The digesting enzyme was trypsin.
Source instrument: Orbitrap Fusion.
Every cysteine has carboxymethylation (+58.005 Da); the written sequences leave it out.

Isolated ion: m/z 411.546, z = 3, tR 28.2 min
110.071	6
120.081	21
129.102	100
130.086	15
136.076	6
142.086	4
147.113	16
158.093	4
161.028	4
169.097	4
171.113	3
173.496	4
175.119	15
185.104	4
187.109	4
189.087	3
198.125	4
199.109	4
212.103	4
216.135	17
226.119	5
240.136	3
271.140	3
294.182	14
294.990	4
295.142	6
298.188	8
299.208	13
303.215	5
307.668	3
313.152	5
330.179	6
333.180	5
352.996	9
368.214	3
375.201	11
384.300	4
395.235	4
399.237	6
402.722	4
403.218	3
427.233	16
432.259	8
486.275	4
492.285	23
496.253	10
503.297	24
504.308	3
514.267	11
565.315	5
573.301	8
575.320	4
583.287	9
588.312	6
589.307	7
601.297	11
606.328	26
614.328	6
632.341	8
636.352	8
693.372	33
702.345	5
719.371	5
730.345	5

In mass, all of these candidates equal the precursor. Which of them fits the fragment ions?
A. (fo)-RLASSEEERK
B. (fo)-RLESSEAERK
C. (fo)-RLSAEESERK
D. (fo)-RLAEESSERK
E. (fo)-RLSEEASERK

Answer: B ((fo)-RLESSEAERK). Matched ions (b and y): 5 for A, 12 for B, 5 for C, 6 for D and 7 for E.

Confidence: 0.85
Fragment ions: 147.113 y1; 303.215 y2; 432.259 y3; 503.297 y4; 632.341 y5; 719.371 y6; 185.104 b1; 298.188 b2; 427.233 b3; 514.267 b4; 601.297 b5; 730.345 b6; 129.102 y1-18; 130.086 y1-17; 486.275 y4-17; 614.328 y5-18; 307.668 y5-18^2; 702.345 y6-17; 496.253 b4-18; 583.287 b5-18; 399.237 a3; 573.301 a5